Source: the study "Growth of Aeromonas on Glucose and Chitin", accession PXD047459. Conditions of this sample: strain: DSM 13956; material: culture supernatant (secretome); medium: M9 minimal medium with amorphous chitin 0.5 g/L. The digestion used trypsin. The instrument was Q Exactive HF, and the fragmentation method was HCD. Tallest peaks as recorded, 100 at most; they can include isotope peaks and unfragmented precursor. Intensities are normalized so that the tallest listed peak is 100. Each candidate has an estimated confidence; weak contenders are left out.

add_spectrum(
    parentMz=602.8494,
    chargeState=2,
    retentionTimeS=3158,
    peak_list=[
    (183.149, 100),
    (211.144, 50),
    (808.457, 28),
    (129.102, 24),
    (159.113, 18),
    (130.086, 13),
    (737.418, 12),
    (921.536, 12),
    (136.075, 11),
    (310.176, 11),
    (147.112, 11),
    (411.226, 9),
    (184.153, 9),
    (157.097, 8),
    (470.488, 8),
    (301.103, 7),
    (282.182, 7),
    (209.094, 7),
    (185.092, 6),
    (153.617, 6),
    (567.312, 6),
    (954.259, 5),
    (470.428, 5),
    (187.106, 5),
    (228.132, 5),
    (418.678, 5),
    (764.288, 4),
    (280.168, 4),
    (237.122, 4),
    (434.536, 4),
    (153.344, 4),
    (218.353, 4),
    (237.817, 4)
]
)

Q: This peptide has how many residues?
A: The peptide is 12 residues long.

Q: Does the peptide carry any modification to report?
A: No reportable modification.

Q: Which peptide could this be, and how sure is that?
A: VSPLAGLGVTYK
ID confidence: very high, 99%

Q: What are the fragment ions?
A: 129.102 y1-H2O, 130.086 y1-NH3, 136.075 Y immonium, 147.112 y1, 159.113 a2, 187.106 b2, 228.132 int GLG, 282.182 int PLA, 310.176 y2, 411.226 y3, 567.312 y5, 737.418 y7, 808.457 y8, 921.536 y9

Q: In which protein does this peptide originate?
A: OmpA family protein (OB959_04335, A0AAW7HT31, Aeromonas bestiarum), residues 130 to 141; the same sequence is also encoded elsewhere (other genes: 1).

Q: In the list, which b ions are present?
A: b2.

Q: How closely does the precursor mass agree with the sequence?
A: The calculated m/z equals 602.8504; accordingly, the error equals -1.7 ppm.

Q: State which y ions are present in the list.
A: y1, y2, y3, y5, y7, y8 and y9.